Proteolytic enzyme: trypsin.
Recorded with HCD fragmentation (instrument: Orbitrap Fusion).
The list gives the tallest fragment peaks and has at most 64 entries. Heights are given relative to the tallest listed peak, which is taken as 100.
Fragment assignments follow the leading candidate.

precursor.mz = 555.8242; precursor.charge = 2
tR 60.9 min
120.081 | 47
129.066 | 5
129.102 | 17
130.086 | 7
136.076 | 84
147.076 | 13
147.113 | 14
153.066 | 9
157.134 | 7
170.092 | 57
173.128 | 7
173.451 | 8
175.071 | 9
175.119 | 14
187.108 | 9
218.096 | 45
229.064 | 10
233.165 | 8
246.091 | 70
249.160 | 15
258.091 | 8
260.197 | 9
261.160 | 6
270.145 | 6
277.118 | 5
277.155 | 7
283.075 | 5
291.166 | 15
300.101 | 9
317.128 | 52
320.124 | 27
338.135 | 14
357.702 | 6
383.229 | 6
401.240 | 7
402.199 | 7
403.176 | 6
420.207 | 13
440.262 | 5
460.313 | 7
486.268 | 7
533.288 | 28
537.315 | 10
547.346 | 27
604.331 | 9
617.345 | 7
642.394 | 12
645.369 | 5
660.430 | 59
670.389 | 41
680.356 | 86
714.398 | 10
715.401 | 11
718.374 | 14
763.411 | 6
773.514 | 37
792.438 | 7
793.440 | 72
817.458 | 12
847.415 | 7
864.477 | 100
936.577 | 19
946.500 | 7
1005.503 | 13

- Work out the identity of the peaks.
  y1 +K at 147.113 | y2 +I at 260.197 | y4 +SL at 460.313 | y5 +S at 547.346 | y6 +L at 660.430 | y7 +L at 773.514 | y8 +Y at 936.577 | b2 +SS at 175.071 | b3 +Y at 338.135 | y1-H2O at 129.102 | y1-NH3 at 130.086 | b3-H2O at 320.124 | a2 at 147.076 | internal-LLSS at 401.240 | Y immonium at 136.076

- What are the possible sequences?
  SSYLLSSLIK
Posterior probability: 99%
Probably co-isolated: NMAIFLNMR, 2+, precursor 555.28. Ions: y1 at 175.119 | b2 at 246.091 | b3 at 317.128 | y4 at 533.288 | y5 at 680.356 | y6 at 793.440 | y7 at 864.477